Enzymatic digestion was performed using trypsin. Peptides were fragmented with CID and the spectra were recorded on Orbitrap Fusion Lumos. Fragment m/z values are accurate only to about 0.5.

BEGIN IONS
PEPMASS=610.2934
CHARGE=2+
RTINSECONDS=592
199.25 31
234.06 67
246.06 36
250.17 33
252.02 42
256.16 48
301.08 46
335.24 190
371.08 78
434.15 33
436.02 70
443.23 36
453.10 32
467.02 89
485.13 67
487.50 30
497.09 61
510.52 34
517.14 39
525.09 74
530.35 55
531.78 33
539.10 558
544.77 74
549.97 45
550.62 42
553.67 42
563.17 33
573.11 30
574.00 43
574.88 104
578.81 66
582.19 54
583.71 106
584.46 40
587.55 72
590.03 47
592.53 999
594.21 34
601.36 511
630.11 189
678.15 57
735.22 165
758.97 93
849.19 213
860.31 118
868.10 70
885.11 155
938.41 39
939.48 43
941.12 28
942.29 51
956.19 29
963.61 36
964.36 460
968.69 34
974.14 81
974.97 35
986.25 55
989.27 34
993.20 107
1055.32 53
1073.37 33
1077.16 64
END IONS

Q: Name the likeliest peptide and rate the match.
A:
* AAIDNGDEVTSK, probability 0.99

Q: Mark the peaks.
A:
- y2, 234.06
- y3, 335.24
- y4, 434.15
- y5, 563.17
- y6, 678.15
- y7, 735.22
- y8, 849.19
- y9, 964.36
- y10^2+, 539.10
- y11^2+, 574.88
- b3, 256.16
- b4, 371.08
- b5, 485.13
- b10, 986.25
- b11, 1073.37
- b5-H2O, 467.02
- b6-NH3, 525.09
- b11-H2O, 1055.32
- prec-H2O^2+, 601.36

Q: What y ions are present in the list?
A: y2, y3, y4, y5, y6, y7, y8, y9, y10 and y11.

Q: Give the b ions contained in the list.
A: b3, b4, b5, b10 and b11.